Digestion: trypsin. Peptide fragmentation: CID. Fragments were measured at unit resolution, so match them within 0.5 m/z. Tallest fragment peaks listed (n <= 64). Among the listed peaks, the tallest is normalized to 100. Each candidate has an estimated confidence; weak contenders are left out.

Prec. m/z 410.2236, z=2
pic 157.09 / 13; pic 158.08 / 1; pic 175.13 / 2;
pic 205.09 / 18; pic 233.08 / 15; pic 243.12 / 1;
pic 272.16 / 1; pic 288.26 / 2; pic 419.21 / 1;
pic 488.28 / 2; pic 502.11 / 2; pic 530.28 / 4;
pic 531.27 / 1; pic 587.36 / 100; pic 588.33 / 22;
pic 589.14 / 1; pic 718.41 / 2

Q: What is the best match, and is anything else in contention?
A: TMGELLR [very high, 99%]

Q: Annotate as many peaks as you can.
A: 587.36 = y5, 588.33 = y5 13C, 205.09 = a2, 233.08 = b2, 157.09 = y1-H2O, 530.28 = y4, 288.26 = y2, 175.13 = y1, 531.27 = y4 13C, 419.21 = b4

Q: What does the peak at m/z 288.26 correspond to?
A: That peak, m/z 288.26, is y2: the last 2 residues (LR), charge 1+.